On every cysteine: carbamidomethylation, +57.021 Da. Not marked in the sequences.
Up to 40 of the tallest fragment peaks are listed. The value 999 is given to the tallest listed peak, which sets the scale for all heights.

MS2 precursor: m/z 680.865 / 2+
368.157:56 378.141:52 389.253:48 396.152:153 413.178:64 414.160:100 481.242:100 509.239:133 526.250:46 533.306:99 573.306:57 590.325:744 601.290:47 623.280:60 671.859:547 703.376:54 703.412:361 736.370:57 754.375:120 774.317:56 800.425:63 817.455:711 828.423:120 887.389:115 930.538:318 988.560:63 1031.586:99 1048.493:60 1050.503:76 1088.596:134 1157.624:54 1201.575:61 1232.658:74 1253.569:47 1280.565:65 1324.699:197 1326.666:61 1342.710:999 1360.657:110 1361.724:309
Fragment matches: 389.253 is y3 +LTR | 533.306 is y5 +GS | 590.325 is y6 +G | 703.412 is y7 +L | 817.455 is y8 +N | 930.538 is y9 +I | 1031.586 is y10 +T | 1232.658 is y13 +GSG | 828.423 is b9 | 573.306 is y6-NH3 | 800.425 is y8-NH3 | 1157.624 is y12-H2O | 413.178 is b5-H2O | 414.160 is b5-NH3 | 754.375 is b8-NH3 | 671.859 is precursor-H2O++
Putative IDs:
#1 QGSGTINLGGSLTR (99%)
PTMs: none | Formula: C55H97N19O21 | Monoisotopic mass: 1359.7106 Da | Backbone bonds with an ion: 8 of 13 | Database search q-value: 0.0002 | Neutral mass: 1359.715 Da | Order not fixed by the main ion series: G2-G4, G10-S11, L12-R14

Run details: Proteins were proteolysed with trypsin. Instrument | timsTOF Pro.